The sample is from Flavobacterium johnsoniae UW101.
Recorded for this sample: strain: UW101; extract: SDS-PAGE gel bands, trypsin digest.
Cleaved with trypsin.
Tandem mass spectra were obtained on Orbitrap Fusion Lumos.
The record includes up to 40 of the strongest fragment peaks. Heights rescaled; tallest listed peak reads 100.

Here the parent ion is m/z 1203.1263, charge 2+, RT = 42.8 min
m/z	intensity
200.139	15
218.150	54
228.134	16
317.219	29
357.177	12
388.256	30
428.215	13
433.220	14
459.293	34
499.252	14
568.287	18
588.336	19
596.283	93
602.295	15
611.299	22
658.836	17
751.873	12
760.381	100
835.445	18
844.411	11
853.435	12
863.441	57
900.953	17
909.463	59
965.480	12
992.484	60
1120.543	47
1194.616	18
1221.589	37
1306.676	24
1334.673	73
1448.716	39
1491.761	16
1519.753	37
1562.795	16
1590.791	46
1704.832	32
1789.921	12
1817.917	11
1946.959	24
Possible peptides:
  (+26.02)-RYSYPGIEQTLNAANLEAAVAK (confidence 0.45)
Marked peaks: y(2)-H2O 200.139, y(2) 218.150, internal-LN 228.134, y(3) 317.219, internal-NLE 357.177, y(4) 388.256, internal-GIEQ 428.215, b(3) 433.220, y(5) 459.293, a(4) 568.287, y(6) 588.336, b(4) 596.283, b(11)-H2O^2+ 658.836, b(13)-NH3^2+ 751.873, b(13)^2+ 760.381, a(7) 835.445, b(15)-NH3^2+ 844.411, b(7) 863.441, b(16)-NH3^2+ 900.953, b(16)^2+ 909.463, b(17)-NH3^2+ 965.480, b(8) 992.484, b(9) 1120.543, precursor-NH3^2+ 1194.616, b(10) 1221.589, a(11) 1306.676, b(11) 1334.673, b(12) 1448.716, a(13) 1491.761, b(13) 1519.753, a(14) 1562.795, b(14) 1590.791, b(15) 1704.832, a(16) 1789.921, b(16) 1817.917, b(17) 1946.959